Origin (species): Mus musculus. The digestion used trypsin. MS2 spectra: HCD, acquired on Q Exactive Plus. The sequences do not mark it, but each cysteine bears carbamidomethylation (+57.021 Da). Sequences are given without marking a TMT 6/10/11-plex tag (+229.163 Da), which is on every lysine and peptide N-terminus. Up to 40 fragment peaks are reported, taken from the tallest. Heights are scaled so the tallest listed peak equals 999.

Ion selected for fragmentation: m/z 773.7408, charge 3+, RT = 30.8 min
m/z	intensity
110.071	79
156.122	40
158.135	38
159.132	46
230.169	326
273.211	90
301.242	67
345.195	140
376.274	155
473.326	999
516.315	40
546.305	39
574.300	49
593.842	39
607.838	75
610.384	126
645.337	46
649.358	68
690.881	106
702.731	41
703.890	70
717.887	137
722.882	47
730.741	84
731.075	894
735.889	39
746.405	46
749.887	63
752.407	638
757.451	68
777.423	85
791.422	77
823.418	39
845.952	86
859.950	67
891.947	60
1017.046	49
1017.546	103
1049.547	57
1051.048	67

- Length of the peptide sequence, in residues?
  Its length is 13 residues.

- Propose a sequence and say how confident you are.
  {"DTQAM[Oxidation]KEM[Oxidation]HFHPK": "very high, 99%"}

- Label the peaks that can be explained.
  376.274: y1
473.326: y2
610.384: y3
757.451: y4
345.195: b1
574.300: b3
645.337: b4
546.305: a3
752.407: parent-CH4SO 3+
110.071: imm. H
230.169: cleaved tag

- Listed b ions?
  b1, b3 and b4.

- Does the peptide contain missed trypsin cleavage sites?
  After K6; 1 in total.

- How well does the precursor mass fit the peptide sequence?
  The error is -4.9 ppm relative to the theoretical m/z of 773.7446.

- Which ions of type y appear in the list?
  y1, y2, y3 and y4.